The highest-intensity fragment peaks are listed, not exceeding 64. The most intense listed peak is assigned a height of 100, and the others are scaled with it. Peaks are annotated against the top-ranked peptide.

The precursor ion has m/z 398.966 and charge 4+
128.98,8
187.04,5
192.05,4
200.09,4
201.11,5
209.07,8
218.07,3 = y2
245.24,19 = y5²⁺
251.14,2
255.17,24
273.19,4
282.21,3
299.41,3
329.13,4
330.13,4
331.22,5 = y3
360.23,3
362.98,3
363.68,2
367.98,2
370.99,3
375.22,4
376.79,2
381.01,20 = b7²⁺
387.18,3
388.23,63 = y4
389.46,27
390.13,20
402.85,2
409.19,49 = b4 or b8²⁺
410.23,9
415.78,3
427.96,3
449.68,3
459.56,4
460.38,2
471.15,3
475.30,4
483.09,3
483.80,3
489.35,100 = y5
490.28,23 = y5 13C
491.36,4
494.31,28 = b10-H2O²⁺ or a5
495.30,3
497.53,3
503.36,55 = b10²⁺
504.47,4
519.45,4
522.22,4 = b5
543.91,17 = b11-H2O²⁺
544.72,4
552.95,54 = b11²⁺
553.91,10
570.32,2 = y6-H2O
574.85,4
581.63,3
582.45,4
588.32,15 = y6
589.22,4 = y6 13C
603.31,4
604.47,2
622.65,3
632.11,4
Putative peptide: HGVDIHTGTSVTGIAK (0.99)
Modifications: none
Elemental formula: C68H113N21O23
Calculated mass: 1591.8318 Da
Intensity explained: 65%
Bonds covered: 7 of 15
Order not fixed by the main ion series: H1-I5, H6-T7, G8-S10, A15-K16

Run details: The sample originates from Cutibacterium granulosum DSM 20700. Digest: trypsin. Spectra from Orbitrap Fusion Lumos, fragmentation method CID. Fragment m/z values are accurate only to about 0.5.